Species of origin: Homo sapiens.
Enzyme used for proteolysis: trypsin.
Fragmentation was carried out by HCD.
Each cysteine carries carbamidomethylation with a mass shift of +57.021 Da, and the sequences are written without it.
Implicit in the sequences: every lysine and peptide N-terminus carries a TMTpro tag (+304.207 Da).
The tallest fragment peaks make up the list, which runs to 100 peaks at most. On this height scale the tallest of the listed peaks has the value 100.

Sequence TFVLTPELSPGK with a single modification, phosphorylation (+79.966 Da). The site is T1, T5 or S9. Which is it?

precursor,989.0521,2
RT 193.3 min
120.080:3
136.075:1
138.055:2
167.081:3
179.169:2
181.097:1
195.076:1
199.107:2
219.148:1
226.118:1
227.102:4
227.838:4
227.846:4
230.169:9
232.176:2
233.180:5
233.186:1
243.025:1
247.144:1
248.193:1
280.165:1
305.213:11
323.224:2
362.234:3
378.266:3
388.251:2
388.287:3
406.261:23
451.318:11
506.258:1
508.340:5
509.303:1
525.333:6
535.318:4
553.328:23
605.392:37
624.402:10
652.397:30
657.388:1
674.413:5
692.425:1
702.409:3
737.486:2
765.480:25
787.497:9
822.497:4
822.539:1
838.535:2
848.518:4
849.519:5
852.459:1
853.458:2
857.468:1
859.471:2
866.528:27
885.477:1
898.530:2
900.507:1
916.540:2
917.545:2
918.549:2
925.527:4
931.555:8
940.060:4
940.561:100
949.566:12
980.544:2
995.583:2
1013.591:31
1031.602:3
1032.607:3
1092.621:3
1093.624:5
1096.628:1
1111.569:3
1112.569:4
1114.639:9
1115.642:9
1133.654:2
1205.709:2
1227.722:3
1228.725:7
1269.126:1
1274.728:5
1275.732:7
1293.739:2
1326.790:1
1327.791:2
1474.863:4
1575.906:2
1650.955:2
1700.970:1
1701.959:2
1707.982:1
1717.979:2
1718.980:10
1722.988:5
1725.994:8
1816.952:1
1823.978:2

The modification is on S9: TFVLTPELS[Phospho]PGK. The observation of b5 at 866.528, b7 at 1092.621 and y7 at 1111.569 is consistent with S9 and inconsistent with T5. S9, not T1, is consistent with b3 at 652.397, b4 at 765.480 and b5 at 866.528.

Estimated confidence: 99%
Peak annotations: [(451.318, "y1"), (508.340, "y2"), (605.392, "y3"), (885.477, "y5"), (1111.569, "y7"), (406.261, "b1"), (553.328, "b2"), (652.397, "b3"), (765.480, "b4"), (866.528, "b5"), (1092.621, "b7"), (1205.709, "b8"), (674.413, "y4-H3PO4"), (787.497, "y5-H3PO4"), (916.540, "y6-H3PO4"), (1013.591, "y7-H3PO4"), (1114.639, "y8-H3PO4"), (1227.722, "y9-H3PO4"), (1326.790, "y10-H3PO4"), (535.318, "b2-H2O"), (848.518, "b5-H2O"), (1274.728, "b9-H3PO4"), (378.266, "a1"), (525.333, "a2"), (624.402, "a3"), (737.486, "a4"), (838.535, "a5"), (940.060, "parent-H3PO4²⁺"), (181.097, "internal-TP-H2O"), (199.107, "internal-TP"), (219.148, "internal-FV-CO"), (227.102, "internal-PE"), (247.144, "internal-FV"), (120.080, "imm(F)"), (305.213, "tag ion"), (917.545, "y6-H3PO4 M+1"), (918.549, "y6-H3PO4 M+2"), (1115.642, "y8-H3PO4 M+1"), (1275.732, "b9-H3PO4 M+1"), (1327.791, "y10-H3PO4 M+1")]